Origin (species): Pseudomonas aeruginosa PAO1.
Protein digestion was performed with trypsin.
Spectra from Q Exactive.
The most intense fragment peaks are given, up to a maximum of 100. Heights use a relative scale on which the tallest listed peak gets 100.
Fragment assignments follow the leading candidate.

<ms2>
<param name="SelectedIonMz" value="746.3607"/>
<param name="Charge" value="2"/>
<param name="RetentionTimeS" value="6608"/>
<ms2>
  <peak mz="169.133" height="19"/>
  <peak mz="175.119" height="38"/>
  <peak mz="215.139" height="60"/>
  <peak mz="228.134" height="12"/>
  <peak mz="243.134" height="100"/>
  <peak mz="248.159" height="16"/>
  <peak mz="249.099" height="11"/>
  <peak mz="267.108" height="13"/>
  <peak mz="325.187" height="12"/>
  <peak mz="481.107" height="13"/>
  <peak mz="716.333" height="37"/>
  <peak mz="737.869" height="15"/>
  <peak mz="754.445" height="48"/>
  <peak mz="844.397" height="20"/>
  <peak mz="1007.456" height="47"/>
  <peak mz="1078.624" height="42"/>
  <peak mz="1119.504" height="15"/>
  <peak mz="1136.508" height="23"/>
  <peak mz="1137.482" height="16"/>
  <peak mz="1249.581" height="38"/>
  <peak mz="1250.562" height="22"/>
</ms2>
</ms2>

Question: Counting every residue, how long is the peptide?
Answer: The peptide is 11 residues long.

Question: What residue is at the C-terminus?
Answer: R, arginine.

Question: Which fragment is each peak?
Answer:
- y1, 175.119
- y5, 716.333
- y6, 844.397
- y7, 1007.456
- y8, 1136.508
- y9, 1249.581
- b2, 243.134
- a2, 215.139

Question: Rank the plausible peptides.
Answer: LELEYQNTYYR
Reliability: 99%

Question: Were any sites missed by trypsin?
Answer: No missed cleavages.